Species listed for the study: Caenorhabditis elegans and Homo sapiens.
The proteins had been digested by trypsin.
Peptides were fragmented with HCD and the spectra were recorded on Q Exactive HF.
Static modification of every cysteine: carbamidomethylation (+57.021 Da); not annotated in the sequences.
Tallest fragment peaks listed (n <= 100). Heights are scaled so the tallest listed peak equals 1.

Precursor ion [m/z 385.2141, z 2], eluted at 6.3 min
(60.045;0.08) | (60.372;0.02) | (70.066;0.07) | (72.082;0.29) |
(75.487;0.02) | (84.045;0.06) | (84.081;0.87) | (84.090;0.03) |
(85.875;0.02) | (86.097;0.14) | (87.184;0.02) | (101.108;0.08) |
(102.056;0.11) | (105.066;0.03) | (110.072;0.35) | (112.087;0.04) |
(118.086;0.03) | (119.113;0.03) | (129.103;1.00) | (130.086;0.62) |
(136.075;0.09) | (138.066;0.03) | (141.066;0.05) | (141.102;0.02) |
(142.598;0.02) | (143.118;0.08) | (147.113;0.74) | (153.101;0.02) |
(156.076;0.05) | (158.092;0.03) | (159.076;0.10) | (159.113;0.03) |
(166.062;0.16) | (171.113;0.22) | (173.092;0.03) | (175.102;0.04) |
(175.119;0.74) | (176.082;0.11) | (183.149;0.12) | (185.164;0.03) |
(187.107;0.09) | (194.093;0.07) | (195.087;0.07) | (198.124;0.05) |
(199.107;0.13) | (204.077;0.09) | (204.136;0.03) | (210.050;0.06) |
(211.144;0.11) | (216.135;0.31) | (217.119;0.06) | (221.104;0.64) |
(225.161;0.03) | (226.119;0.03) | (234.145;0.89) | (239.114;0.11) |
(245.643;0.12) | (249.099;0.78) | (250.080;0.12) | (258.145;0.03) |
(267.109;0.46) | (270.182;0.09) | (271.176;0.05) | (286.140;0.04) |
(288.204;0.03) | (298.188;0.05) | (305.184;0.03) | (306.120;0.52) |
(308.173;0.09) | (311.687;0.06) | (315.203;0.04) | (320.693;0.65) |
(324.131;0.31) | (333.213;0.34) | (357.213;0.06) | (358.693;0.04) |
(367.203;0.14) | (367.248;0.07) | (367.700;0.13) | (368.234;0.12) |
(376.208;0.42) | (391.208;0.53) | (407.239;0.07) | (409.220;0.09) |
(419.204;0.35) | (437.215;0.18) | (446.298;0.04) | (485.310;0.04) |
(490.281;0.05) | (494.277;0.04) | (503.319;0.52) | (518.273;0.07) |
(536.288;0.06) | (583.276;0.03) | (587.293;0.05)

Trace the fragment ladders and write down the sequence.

The 2+ precursor ion, m/z 385.2141, has neutral mass 768.414 Da.

Here is the y series, read from the C-terminus and starting from water plus a proton (19.018):
y1 147.113: +128.095 = K
y2 234.145: +87.032 = S
y3 333.213: +99.068 = V
y4 446.298: +113.085 = L/I
y5 503.319: +57.021 = G
Gap between the last y ion and the whole peptide (MH+): 266.10 = a gap that fits E + H (order open)

The b series goes from the N-terminus, and its starting value is a proton (1.007):
b2 267.109: +266.102 = a gap that fits E + H (order open)
b3 324.131: +57.022 = G
b4 437.215: +113.084 = L/I
b5 536.288: +99.073 = V
How far from the last b ion to MH+ minus water? 215.12 = a gap that fits K + S (order open)

Sequence with mass gaps: <gap 266.102>GLVSK. Leu and Ile weigh the same, so both are written L.

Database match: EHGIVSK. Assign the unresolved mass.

266.102 Da is EH, whose residues add up to 266.102.
The whole peptide comes to 768.413 Da, against 768.414 measured.

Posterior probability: 0.99
Explained peaks:
y1	147.113
y2	234.145
y3	333.213
y4	446.298
y5	503.319
y6++	320.693
b2	267.109
b3	324.131
b4	437.215
b5	536.288
y1-H2O	129.103
y1-NH3	130.086
y2-H2O	216.135
y2-NH3	217.119
y3-H2O	315.203
y5-H2O	485.310
y6-H2O++	311.687
b2-H2O	249.099
b3-H2O	306.120
b4-H2O	419.204
b5-H2O	518.273
a1	102.056
a2	239.114
a4	409.220
precursor-H2O++	376.208
internal-GI-CO	143.118
internal-VS-CO	159.113
internal-GI	171.113
internal-VS	187.107
internal-HG	195.087
internal-GIV	270.182
internal-HGI	308.173
internal-GIVS	357.213
internal-HGIV	407.239
imm. S	60.045
imm. V	72.082
imm. E-H2O	84.045
imm. K-NH3	84.081
imm. L/I	86.097
imm. K	101.108
imm. H	110.072